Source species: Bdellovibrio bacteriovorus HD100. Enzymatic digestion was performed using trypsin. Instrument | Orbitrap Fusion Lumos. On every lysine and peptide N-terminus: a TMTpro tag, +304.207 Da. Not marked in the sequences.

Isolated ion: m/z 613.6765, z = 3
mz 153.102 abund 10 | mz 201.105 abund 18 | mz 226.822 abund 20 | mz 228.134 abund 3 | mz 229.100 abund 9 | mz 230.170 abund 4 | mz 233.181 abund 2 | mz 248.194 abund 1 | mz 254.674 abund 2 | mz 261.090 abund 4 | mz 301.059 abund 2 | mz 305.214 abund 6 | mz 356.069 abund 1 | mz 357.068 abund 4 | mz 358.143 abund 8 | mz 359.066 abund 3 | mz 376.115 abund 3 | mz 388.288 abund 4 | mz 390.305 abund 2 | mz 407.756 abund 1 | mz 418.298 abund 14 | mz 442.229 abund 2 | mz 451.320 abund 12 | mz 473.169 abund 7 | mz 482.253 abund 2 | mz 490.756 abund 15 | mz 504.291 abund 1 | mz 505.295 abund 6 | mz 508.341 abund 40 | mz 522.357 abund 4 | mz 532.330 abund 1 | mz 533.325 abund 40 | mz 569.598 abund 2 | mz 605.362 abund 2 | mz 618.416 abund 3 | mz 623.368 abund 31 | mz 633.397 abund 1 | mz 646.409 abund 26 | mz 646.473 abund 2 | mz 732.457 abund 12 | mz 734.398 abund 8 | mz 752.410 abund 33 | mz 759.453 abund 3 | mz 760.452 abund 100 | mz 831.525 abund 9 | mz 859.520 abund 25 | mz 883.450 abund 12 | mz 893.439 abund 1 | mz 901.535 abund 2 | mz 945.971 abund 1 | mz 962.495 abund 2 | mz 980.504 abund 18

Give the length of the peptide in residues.
Its length is 11 residues.

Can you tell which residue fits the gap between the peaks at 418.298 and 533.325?
The observed gap, 115.027, agrees with the residue mass of aspartate (D), 115.027.

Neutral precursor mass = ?
(m/z − 1.00728) × 3 = 1838.008 Da.

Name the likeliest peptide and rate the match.
1) LDLNVPMEDGK | 0.99

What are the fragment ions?
201.105 internal-PM-CO | 228.134 internal-LN | 229.100 internal-PM | 254.674 y(2)(2+) | 261.090 internal-ME | 305.214 tag ion | 358.143 internal-PME | 376.115 internal-MED | 390.305 a(1) | 418.298 b(1) | 442.229 y(5)(2+) | 451.320 y(1) | 473.169 internal-PMED | 490.756 y(6)(2+) | 508.341 y(2) | 533.325 b(2) | 605.362 y(3)-H2O | 618.416 a(3) | 623.368 y(3) | 646.409 b(3) | 732.457 a(4) | 734.398 y(4)-H2O | 752.410 y(4) | 760.452 b(4) | 831.525 a(5) | 859.520 b(5) | 883.450 y(5) | 962.495 y(6)-H2O | 980.504 y(6)

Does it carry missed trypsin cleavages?
None present.

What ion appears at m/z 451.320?
You are looking at y(1) at m/z 451.320, which corresponds to the last residue (K), charge 1+.

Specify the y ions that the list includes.
y1, y2, y3, y4, y5 and y6.

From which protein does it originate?
Phosphoglycerate kinase (pgk, A0A150WEW8), residues 25 to 35.